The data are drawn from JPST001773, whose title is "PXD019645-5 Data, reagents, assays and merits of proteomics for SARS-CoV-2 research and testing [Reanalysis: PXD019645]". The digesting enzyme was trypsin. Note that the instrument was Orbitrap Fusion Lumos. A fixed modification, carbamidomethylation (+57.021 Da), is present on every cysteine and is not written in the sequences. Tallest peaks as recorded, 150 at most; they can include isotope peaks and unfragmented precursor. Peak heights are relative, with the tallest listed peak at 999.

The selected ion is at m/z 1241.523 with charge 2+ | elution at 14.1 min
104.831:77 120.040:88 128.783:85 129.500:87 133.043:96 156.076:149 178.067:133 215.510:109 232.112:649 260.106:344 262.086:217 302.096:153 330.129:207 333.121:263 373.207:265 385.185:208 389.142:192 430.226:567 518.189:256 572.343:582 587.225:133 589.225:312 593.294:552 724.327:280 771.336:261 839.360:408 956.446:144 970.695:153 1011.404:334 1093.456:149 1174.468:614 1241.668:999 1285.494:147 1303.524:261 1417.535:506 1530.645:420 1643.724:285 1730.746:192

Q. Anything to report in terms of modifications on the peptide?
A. Nope.

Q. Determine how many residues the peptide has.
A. 21 residues.

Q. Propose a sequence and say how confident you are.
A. CVEEAYSLLNEYGDDMYGPEK
Reliability: very high, 99%

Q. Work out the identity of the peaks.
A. 133.04 -> a1; 232.11 -> a2; 260.11 -> b2; 330.13 -> internal EEA; 373.21 -> y3; 389.14 -> b3; 430.23 -> y4; 518.19 -> b4; 589.23 -> b5; 593.29 -> y5; 724.33 -> y6; 839.36 -> y7; 1011.40 -> y9; 1174.47 -> y10; 1285.49 -> y11-H2O; 1303.52 -> y11; 1417.54 -> y12; 1530.65 -> y13; 1643.72 -> y14; 1730.75 -> y15

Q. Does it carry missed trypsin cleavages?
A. Zero.

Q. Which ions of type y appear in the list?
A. y3, y4, y5, y6, y7, y9, y10, y11, y12, y13, y14 and y15.